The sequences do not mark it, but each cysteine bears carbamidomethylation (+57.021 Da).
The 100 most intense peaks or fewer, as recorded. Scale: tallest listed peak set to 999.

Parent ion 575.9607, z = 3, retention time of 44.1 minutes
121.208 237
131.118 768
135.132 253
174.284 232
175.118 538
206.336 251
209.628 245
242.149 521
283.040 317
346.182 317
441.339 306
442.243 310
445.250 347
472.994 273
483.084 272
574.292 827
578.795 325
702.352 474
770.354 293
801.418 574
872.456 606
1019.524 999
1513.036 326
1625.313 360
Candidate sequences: {"LQEAQHFAVQEVGNR": "99%"}
Modifications: none | Explained intensity: 55% | Backbone bonds with an ion: 10 of 14 | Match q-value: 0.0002 | Protein match: UBX domain-containing protein 4 (ubxn4, A0A671VIU3) | Protein positions: 323-337 | Organism: Sparus aurata
Assignments:
1019.524: y9
574.292: y5
872.456: y8
801.418: y7
175.118: y1
242.149: b2
702.352: y6
445.250: y4
578.795: y10^2
346.182: y3

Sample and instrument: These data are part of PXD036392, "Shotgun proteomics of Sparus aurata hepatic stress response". The biological material was derived from Sparus aurata. Enzyme used for proteolysis: trypsin. The instrument in this experiment was Q Exactive.